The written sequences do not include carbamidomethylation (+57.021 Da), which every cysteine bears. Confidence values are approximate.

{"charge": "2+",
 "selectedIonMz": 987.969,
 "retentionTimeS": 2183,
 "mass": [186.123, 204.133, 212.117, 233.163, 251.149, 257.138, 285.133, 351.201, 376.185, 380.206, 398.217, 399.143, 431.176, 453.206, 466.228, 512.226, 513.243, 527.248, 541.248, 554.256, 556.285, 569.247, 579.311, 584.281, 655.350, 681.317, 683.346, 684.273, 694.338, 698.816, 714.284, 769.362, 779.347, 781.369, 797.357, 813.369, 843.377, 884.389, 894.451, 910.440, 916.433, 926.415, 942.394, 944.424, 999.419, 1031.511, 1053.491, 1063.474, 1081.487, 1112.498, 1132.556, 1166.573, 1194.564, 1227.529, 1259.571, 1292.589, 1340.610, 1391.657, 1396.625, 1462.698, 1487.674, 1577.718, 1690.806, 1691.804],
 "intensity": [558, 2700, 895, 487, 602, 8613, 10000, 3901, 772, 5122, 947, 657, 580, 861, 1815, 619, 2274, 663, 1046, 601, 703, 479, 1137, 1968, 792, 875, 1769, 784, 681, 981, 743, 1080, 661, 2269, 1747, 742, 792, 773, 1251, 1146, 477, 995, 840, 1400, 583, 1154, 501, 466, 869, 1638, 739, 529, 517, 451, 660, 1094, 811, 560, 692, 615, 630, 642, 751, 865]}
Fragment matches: {"y2 +GK": 204.133, "y3 +F": 351.201, "y4 +D": 466.228, "y5 +I": 579.311, "y6 +D": 694.338, "y7 +S": 781.369, "y8 +I": 894.451, "y9 +H": 1031.511, "y10 +T": 1132.556, "y11 +C": 1292.589, "y12 +V": 1391.657, "y13 +A": 1462.698, "y14 +D": 1577.718, "y15 +L": 1690.806, "b2 +HF": 285.133, "b3 +L": 398.217, "b4 +D": 513.243, "b5 +A": 584.281, "b6 +V": 683.346, "b7 +C": 843.377, "b8 +T": 944.424, "b9 +H": 1081.487, "b9++": 541.248, "b10 +I": 1194.564, "b12 +SD": 1396.625, "b12++": 698.816, "y2-H2O": 186.123, "y16-H2O++": 910.440, "b3-H2O": 380.206, "b8-H2O": 926.415, "b9-H2O": 1063.474, "a2": 257.138, "a5": 556.285, "a6": 655.350, "a8": 916.433, "a9": 1053.491, "a10": 1166.573, "internal HI": 251.149, "internal FLD": 376.185, "internal CTH": 399.143, "internal SDID": 431.176, "internal HISD": 453.206, "internal CTHI": 512.226, "y15 M+1": 1691.804}
Likeliest peptide: HFLDAVCTHISDIDFGK, firm, 99%
Elemental formula: C88H131N23O27S; Intensity explained: 81%; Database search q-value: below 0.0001; Observed mass: 1973.923 Da; Stretches of unproven order: H1-F2, G16-K17

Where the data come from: This one is from Flavobacterium johnsoniae UW101. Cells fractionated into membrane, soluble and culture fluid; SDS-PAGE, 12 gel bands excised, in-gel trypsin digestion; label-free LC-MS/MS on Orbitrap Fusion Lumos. Conditions of this sample: strain: UW101; material: soluble fraction; extract: SDS-PAGE gel bands, trypsin digest. Cleaved with trypsin. Acquisition instrument: Orbitrap Fusion Lumos.